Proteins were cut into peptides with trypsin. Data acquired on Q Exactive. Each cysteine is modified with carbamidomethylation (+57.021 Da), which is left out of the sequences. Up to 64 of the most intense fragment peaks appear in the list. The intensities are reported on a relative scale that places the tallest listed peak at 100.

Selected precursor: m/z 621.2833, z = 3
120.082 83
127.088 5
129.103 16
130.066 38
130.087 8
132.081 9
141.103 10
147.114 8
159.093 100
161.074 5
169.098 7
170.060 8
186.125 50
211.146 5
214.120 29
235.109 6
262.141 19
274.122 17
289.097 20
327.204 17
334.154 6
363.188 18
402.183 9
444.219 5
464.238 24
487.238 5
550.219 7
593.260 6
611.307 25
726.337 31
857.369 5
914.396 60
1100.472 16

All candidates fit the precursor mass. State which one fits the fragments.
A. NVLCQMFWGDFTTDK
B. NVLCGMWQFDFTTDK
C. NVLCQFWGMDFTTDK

The peptide is NVLCQFWGMDFTTDK (C). Matches among the b and y ions: 9 for A, 9 for B and 12 for C.

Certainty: very strong, 99%
Labelled peaks:
Imm-W: 159.093
Imm-F: 120.082
y8: 914.396
a2: 186.125
y6: 726.337
b2: 214.120
y5: 611.307
y4: 464.238
internal CQ: 289.097
y2: 262.141
y3: 363.188
b3: 327.204
internal LC: 274.122
y1-H2O: 129.103
y9: 1100.472
internal LCQ: 402.183
y1-NH3: 130.087
y1: 147.114
internal FW: 334.154
y7: 857.369
b4: 487.238